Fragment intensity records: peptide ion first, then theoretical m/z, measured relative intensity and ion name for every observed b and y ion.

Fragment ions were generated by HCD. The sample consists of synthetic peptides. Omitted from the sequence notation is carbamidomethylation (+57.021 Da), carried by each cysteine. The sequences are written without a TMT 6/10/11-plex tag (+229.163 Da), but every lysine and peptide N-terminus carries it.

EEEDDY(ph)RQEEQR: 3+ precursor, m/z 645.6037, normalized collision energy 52
175.119,100 [y1]
303.178,69 [y2]
359.213,49 [b1]
423.215,1 [y6++]
432.220,20 [y3]
488.255,39 [b2]
544.730,5 [y7++]
561.263,18 [y4]
617.298,15 [b3]
623.745,1 [b7++]
689.321,16 [y5]
732.325,24 [b4]
847.352,26 [b5]

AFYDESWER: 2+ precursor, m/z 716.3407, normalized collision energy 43
175.119,100 [y1]
301.207,52 [b1]
304.162,11 [y2]
448.276,39 [b2]
490.241,10 [y3]
577.273,29 [y4]
611.339,18 [b3]
706.315,54 [y5]
726.366,74 [b4]
821.342,6 [y6]
855.409,31 [b5]
942.441,22 [b6]
984.406,6 [y7]
1128.520,4 [b7]
1131.474,7 [y8]

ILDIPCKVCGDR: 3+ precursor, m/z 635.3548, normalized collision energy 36
175.119,51 [y1]
290.146,1 [y2]
343.254,24 [b1]
347.167,4 [y3]
456.338,11 [b2]
482.266,3 [y6++]
507.198,5 [y4]
562.281,2 [y7++]
571.365,100 [b3]
606.266,5 [y5]
610.807,34 [y8++]
649.899,13 [b7++]
667.350,85 [y9++]
684.449,24 [b4]
699.433,10 [b8++]
724.863,8 [y10++]
779.448,4 [b9++]
781.405,24 [y11++]
807.959,1 [b10++]
865.473,33 [b11++]
941.533,1 [b6]
963.524,2 [y6]
1123.555,2 [y7]
1220.608,19 [y8]
1333.692,2 [y9]
1448.719,2 [y10]
1561.803,1 [y11]

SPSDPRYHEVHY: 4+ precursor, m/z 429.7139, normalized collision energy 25
182.081,4 [y1]
317.202,3 [b1]
319.140,1 [y2]
367.514,100 [y8+++]
547.251,2 [y4]
550.767,4 [y8++]
616.314,35 [b4]

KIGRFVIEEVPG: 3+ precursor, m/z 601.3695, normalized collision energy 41
173.092,100 [y2]
272.160,1 [y3]
294.218,1 [b1++]
457.321,4 [b4++]
530.855,3 [b5++]
580.389,9 [b6++]
587.428,3 [b1]
636.931,8 [b7++]
701.453,32 [b8++]
765.974,29 [b9++]
815.508,1 [b10++]

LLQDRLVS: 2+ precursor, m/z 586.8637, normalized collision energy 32
205.118,9 [y2]
343.254,26 [b1]
428.266,48 [b5++]
456.338,13 [b2]
474.303,48 [y4]
484.808,35 [b6++]
534.342,100 [b7++]
584.397,17 [b3]
699.424,35 [b4]
717.389,9 [y6]
830.473,22 [y7]